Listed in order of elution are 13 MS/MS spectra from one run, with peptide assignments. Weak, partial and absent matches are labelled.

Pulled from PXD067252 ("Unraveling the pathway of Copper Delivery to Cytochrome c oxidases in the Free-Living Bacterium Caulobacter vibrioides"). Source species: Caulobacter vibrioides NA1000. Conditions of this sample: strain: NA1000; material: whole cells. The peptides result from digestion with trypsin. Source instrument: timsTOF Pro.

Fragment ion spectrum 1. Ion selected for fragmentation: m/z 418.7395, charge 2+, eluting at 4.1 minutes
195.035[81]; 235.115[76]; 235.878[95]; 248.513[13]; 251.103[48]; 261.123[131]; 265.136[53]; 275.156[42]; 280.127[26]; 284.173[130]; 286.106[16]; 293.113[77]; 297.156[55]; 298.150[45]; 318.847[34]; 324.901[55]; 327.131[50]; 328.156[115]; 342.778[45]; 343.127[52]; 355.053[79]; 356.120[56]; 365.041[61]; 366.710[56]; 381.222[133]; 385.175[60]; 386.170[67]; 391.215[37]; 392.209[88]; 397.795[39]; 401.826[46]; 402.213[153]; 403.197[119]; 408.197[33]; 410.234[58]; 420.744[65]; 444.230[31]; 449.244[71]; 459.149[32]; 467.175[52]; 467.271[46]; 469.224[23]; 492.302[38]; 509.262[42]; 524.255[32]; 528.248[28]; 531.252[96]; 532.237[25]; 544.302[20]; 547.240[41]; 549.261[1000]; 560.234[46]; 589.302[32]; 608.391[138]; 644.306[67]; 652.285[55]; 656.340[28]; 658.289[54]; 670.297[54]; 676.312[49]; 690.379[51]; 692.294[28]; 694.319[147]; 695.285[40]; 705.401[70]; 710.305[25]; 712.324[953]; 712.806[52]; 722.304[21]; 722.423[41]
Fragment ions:
284.173  y2 +HK
381.222  y3 +P
608.391  y5 +VK
722.423  y6 +N
328.156  b3 +NNV
690.379  b6 +KPH
492.302  y4-NH3
705.401  y6-NH3
410.234  prec-NH3^2+
Proposed sequence: NNVKPHK - 90%
Precursor neutral mass: 835.464 Da

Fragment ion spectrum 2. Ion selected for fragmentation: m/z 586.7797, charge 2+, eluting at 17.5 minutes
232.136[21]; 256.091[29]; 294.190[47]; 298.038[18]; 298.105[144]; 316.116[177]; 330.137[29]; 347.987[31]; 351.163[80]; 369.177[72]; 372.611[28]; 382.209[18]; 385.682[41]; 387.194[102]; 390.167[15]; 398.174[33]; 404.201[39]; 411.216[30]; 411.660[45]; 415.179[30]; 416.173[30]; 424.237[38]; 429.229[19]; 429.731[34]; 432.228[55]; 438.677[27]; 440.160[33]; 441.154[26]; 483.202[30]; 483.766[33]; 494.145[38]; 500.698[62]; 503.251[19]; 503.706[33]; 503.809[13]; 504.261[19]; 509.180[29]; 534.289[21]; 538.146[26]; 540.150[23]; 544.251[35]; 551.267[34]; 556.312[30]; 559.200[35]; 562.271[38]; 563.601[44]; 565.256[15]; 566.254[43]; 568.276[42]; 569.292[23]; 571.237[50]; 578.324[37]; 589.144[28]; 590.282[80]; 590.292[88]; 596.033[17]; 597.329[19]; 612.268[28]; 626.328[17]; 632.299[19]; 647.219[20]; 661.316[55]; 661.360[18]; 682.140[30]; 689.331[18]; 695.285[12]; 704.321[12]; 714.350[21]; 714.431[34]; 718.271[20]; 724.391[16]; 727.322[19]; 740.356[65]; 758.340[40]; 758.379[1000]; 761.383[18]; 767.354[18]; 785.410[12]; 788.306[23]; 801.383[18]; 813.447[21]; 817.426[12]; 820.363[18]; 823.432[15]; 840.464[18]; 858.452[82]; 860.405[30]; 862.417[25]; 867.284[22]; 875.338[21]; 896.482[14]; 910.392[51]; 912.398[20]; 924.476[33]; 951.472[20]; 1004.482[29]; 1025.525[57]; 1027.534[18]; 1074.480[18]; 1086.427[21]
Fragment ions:
432.228  y4
503.251  y5 +A
590.292  y6 +S
661.316  y7 +A
758.379  y8 +P
429.229  y9^2+ +V
316.116  b3 +EGE
415.179  b4 +V
740.356  y8-H2O
298.105  b3-H2O
565.256  b6-H2O
Proposed sequence: EGEVPASAAADR - 99%
Precursor neutral mass: 1171.545 Da

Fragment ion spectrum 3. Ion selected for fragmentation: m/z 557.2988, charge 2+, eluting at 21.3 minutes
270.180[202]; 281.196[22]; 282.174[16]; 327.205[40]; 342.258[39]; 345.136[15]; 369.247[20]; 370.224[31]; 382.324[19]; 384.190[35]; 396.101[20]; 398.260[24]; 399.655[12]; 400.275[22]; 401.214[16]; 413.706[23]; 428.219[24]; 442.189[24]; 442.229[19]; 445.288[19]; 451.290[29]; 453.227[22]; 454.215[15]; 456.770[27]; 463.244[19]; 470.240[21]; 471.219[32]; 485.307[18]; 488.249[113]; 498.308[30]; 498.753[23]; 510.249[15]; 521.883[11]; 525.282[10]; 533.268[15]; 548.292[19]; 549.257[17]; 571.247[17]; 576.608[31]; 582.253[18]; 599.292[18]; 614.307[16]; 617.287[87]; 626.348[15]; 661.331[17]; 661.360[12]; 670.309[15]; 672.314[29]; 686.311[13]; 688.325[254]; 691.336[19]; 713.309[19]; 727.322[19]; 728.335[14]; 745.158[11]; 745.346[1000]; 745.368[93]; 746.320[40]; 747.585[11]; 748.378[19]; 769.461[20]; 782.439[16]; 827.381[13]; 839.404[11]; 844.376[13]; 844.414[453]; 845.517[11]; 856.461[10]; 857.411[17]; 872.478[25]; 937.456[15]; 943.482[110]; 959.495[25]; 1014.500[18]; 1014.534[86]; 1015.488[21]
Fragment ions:
401.214  y3 +PER
488.249  y4 +S
617.287  y5 +E
688.325  y6 +A
745.346  y7 +G
844.414  y8 +V
943.482  y9 +V
270.180  b3 +VAV
369.247  b4 +V
626.348  b7 +GAE
384.190  y3-NH3
470.240  y4-H2O
471.219  y4-NH3
670.309  y6-H2O
827.381  y8-NH3
413.706  y8-H2O^2+
463.244  y9-H2O^2+
498.753  y10-H2O^2+
548.292  prec-H2O^2+
Proposed sequence: VAVVGAESPER - 99%
Precursor neutral mass: 1112.583 Da

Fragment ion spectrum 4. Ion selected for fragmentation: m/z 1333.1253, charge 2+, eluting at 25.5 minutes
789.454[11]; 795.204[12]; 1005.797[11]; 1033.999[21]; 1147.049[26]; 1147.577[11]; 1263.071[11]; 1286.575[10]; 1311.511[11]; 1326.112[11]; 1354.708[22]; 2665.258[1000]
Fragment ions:
1354.708  y14
1033.999  y21^2+
2665.258  prec
Proposed sequence: TNSAPQPEGDADQPPSPSTPPAGPPPR - 60%
Precursor neutral mass: 2664.236 Da

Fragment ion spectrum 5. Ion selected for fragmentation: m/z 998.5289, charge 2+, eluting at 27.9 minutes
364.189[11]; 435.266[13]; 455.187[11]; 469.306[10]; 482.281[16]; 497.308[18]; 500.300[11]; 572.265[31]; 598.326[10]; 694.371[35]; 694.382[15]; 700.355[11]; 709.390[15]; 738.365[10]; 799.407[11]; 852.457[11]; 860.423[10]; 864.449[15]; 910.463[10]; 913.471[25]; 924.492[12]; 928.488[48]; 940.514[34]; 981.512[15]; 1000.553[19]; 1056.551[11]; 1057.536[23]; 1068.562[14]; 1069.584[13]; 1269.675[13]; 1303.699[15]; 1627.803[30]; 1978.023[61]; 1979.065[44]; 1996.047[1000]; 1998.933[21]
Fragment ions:
694.382  y6
928.488  y8 +PH
1056.551  y10 +GA
1269.675  y12 +NV
1627.803  y15 +QTE
913.471  y17^2+ +VV
497.308  b5
940.514  b9
1068.562  b11 +GA
910.463  y8-H2O
981.512  y9-H2O
709.390  b7-H2O
1996.047  prec
Proposed sequence: AVVVQTENVGAPHPYTVSK - 90%
Precursor neutral mass: 1995.043 Da

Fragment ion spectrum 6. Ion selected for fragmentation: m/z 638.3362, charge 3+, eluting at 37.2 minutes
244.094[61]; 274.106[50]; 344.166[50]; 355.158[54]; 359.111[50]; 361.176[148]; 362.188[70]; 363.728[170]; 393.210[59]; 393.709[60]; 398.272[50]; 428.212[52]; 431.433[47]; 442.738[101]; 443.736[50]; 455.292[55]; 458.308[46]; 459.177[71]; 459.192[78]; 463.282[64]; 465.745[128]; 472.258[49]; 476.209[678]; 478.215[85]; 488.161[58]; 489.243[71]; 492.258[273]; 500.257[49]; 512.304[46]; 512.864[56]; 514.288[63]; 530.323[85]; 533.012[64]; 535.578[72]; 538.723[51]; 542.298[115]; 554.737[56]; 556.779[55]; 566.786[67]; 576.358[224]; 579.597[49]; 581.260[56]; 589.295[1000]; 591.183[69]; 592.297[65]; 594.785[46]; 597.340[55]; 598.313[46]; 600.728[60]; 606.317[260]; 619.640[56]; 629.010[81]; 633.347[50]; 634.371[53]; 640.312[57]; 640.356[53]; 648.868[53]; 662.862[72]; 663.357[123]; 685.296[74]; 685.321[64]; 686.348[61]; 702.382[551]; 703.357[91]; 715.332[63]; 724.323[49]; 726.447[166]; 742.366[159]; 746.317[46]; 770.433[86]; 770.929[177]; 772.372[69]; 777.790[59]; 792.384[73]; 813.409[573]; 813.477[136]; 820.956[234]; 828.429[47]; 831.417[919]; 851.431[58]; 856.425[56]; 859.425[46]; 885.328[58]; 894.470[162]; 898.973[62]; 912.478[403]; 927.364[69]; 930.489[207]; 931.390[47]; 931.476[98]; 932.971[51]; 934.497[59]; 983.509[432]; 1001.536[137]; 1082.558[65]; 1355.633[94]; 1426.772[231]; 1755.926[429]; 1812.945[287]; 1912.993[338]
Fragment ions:
476.209  y4
589.295  y5 +L
702.382  y6 +L
831.417  y7 +E
930.489  y8 +V
465.745  y8^2+
1001.536  y9 +A
742.366  b8
813.409  b9 +A
912.478  b10 +V
983.509  b11 +A
492.258  b11^2+
606.317  b13^2+ +VE
662.862  b14^2+ +L
459.177  y4-NH3
542.298  y10-NH3^2+
894.470  b10-H2O
1912.993  prec
244.094  int. GGE
Proposed sequence: VKVGGEDGAVAVELLDEGR - 90%
Precursor neutral mass: 1911.987 Da
Apparently also in the isolation window: TGDTLC(cam)DPLKSPVILER, 3+, precursor 638.67. Ions: y6 726.447, y7 813.477, y12 1426.772, y15 1755.926, y16 1812.945

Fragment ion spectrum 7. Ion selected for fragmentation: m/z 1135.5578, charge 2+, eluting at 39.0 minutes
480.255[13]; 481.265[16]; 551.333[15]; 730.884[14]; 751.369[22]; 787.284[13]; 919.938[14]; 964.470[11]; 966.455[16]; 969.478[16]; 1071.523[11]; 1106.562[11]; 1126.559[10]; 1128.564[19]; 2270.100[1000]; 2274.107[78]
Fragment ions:
964.470  y20^2+
1071.523  y22^2+ +LT
480.255  b5
751.369  b8 +VGD
966.455  b11 +GSA
1126.559  prec-H2O^2+
2270.100  prec
Proposed sequence: GALTHVGDGSAGPAPGLFC(cam)VAMGK - 60%
Precursor neutral mass: 2269.101 Da

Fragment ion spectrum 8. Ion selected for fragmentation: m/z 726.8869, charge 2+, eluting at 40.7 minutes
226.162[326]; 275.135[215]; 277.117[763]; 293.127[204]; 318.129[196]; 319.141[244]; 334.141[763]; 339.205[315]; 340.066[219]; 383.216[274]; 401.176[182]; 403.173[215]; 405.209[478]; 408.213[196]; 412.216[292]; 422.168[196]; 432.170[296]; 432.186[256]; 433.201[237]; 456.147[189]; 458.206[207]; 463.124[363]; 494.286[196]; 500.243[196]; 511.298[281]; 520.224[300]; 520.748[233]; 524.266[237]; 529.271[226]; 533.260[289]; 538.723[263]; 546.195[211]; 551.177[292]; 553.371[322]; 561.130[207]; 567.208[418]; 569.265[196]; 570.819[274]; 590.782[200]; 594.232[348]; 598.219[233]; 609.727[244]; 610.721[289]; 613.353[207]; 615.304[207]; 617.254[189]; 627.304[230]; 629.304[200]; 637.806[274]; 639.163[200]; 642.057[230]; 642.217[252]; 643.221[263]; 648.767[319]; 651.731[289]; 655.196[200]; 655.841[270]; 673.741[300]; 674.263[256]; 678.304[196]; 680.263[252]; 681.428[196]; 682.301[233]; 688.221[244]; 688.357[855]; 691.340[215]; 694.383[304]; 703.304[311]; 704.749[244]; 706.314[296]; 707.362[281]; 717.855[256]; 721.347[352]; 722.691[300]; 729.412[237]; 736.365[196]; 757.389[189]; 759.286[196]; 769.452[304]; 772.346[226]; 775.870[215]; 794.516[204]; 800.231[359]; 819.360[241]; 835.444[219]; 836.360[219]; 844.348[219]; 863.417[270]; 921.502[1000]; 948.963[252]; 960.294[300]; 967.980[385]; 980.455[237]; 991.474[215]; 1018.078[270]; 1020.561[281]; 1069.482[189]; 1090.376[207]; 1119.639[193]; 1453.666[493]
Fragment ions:
524.266  y4
694.383  y6 +VA
921.502  y9 +AGV
1020.561  y10 +V
1119.639  y11 +V
277.117  b2 +FE
334.141  b3 +G
433.201  b4 +V
Proposed sequence: FEGVVAGVVADYVK - 90%
Precursor neutral mass: 1451.759 Da

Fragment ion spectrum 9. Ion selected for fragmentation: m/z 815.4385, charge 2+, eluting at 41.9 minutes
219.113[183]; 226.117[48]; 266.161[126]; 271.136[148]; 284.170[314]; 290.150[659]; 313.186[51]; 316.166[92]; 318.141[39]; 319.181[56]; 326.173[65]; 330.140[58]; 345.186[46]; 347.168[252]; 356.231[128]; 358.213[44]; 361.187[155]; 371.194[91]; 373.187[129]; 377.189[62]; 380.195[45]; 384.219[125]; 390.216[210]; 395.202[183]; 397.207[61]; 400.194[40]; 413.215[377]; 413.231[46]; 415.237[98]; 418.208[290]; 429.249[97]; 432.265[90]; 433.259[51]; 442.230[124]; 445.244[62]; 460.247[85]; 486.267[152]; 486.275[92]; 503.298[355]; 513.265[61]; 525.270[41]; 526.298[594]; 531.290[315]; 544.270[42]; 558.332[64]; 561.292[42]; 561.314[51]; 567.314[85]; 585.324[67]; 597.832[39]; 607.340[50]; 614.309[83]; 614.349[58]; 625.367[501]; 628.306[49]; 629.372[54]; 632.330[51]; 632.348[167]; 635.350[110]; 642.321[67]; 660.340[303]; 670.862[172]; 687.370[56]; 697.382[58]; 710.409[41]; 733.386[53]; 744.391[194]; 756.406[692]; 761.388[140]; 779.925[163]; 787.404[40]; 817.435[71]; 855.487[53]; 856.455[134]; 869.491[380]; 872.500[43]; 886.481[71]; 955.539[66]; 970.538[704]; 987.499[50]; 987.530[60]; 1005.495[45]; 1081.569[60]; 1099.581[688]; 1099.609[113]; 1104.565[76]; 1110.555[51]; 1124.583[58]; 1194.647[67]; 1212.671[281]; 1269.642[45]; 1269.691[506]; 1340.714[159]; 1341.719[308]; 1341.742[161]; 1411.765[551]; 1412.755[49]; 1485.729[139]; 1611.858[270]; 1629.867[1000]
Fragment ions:
284.170  y2 +HK
413.215  y3 +E
526.298  y4 +I
625.367  y5 +V
756.406  y6 +M
869.491  y7 +L
970.538  y8 +T
1099.581  y9 +E
1212.671  y10 +L
1269.691  y11 +G
635.350  y11^2+
1340.714  y12 +A
670.862  y12^2+
1411.765  y13 +A
779.925  y14^2+ +F
219.113  b2 +AF
290.150  b3 +A
361.187  b4 +A
418.208  b5 +G
531.290  b6 +L
660.340  b7 +E
761.388  b8 +T
1005.495  b10 +LM
1104.565  b11 +V
266.161  y2-H2O
395.202  y3-H2O
1081.569  y9-H2O
1194.647  y10-H2O
597.832  y10-H2O^2+
697.382  y13-H2O^2+
400.194  b5-H2O
642.321  b7-H2O
856.455  b9-H2O
987.499  b10-H2O
733.386  b14-H2O^2+
390.216  a5
503.298  a6
1629.867  prec
313.186  int. AAGL
371.194  int. AGLE
380.195  int. IEH
Proposed sequence: AFAAGLETLMVIEHK - 99%
Precursor neutral mass: 1628.862 Da

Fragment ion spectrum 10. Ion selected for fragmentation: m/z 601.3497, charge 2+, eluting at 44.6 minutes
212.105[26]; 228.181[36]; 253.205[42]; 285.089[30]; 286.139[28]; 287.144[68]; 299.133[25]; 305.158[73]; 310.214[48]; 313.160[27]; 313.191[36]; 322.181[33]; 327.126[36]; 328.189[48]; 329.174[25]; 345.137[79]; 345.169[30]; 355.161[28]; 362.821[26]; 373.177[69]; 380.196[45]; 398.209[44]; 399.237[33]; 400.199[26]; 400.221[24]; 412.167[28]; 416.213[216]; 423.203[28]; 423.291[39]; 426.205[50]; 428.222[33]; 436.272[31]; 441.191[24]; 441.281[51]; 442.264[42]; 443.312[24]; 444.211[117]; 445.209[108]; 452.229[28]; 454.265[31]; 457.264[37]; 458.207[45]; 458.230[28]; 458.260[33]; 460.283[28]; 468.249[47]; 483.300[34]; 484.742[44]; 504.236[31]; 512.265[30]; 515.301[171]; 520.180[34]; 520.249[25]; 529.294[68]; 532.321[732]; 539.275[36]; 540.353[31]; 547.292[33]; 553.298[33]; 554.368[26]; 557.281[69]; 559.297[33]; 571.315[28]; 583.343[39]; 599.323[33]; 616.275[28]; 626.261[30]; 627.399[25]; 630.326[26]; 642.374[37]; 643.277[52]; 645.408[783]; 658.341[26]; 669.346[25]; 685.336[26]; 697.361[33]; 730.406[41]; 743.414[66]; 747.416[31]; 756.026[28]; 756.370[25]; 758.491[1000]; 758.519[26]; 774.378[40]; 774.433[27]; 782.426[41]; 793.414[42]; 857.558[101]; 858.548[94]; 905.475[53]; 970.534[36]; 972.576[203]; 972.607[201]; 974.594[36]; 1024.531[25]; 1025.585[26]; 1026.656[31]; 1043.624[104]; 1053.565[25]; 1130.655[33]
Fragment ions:
532.321  y4
645.408  y5 +L
758.491  y6 +I
857.558  y7 +V
1043.624  y9 +AD
1130.655  y10 +S
345.137  b4
444.211  b5 +V
305.158  y2-NH3
515.301  y4-NH3
212.105  b3-H2O
327.126  b4-H2O
416.213  a5
286.139  int. ADV
328.189  int. DVI
Proposed sequence: ASADVILPLFR - 99%
Precursor neutral mass: 1200.685 Da

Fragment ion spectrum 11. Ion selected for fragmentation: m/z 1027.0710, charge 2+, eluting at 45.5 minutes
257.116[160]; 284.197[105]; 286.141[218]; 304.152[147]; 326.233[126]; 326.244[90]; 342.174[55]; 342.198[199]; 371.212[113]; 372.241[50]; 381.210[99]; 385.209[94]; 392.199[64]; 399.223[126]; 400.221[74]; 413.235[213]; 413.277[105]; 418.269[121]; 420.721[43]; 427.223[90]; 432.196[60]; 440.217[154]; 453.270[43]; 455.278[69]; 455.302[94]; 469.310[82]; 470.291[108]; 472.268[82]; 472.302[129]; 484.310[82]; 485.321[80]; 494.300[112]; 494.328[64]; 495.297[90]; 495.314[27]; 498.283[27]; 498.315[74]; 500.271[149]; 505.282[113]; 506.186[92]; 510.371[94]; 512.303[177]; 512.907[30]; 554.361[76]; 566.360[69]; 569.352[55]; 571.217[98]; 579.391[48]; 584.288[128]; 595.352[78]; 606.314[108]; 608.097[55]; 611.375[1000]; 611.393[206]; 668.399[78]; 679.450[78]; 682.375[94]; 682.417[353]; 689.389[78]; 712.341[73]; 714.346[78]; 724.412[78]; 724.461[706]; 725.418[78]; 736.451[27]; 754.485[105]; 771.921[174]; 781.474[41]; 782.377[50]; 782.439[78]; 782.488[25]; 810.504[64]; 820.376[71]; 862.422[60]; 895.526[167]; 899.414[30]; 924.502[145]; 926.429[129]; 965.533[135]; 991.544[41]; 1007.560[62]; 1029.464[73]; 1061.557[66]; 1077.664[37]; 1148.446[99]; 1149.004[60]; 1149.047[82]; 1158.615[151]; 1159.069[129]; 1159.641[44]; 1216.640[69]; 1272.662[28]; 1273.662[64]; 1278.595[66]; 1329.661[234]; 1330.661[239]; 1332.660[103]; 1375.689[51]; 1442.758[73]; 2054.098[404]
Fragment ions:
418.269  y4
689.389  y7 +AAE
1061.557  y11
1158.615  y12 +P
1272.662  y14 +GG
1329.661  y15 +G
1442.758  y16 +I
342.198  b3 +ILD
512.303  b5 +VA
611.375  b6 +V
724.461  b7 +I
781.474  b8 +G
895.526  b10 +GG
494.300  b5-H2O
484.310  a5
284.197  int. AVI
286.141  int. DVA
385.209  int. DVAV
399.223  int. LDVA
1330.661  y15 M+1
Proposed sequence: ILDVAVIGGGPAGLMAAETVAK - 45%; LLDVAVIGGGPAGLMAAETVAK - 45%
Precursor neutral mass: 2052.127 Da

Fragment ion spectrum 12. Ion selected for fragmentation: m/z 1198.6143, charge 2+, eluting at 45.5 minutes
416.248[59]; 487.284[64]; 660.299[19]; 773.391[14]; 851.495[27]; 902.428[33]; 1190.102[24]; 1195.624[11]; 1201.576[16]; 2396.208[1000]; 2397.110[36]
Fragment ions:
416.248  y4
487.284  y5 +A
851.495  y9
1195.624  y13
660.299  b7
773.391  b8 +L
902.428  b9 +E
1201.576  b11 +WL
1190.102  prec-NH3^2+
2396.208  prec
Proposed sequence: TPEGGFALEWLETGGPPAVAPATK - 90%
Precursor neutral mass: 2395.214 Da

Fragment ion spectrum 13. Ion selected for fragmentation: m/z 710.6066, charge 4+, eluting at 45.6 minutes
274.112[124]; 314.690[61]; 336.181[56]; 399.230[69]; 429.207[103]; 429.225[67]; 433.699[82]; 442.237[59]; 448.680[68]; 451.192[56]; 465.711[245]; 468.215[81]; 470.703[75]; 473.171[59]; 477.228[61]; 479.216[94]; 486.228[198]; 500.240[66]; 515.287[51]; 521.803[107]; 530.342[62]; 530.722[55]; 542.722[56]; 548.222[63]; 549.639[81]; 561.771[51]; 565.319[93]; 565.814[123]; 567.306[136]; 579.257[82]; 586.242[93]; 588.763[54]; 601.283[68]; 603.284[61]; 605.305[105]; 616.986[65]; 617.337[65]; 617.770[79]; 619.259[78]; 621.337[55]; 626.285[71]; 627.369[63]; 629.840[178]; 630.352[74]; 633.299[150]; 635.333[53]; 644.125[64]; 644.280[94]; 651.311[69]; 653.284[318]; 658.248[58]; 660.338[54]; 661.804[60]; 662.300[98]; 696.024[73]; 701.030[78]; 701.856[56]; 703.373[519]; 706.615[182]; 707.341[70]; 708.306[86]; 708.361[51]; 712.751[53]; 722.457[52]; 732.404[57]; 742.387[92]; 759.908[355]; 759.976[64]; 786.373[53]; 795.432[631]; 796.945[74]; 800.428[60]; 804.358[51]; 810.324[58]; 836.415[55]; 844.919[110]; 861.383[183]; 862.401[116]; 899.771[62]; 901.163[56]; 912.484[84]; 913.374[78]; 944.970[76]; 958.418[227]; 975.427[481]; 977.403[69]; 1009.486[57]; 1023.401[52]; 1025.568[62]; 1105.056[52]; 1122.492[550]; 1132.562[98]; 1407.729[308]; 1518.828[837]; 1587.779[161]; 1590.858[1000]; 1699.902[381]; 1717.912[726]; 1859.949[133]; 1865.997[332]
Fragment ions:
521.803  y8^2+
565.319  y9^2+ +S
629.840  y10^2+ +E
703.373  y11^2+ +F
1518.828  y12 +L
759.908  y12^2+
795.432  y13^2+ +A
1717.912  y14 +Q
660.338  y16^3+ +NF
429.207  b4
486.228  b5 +G
633.299  b6 +F
804.358  b8 +GN
861.383  b9 +G
975.427  b10 +N
1122.492  b11 +F
912.484  y7-NH3
1025.568  y8-NH3
1699.902  y14-H2O
468.215  b5-H2O
479.216  b10-H2O^2+
605.305  a6
Proposed sequence: KGNEGFGNGNFQALFESIELDQIRR - 99%
Precursor neutral mass: 2838.397 Da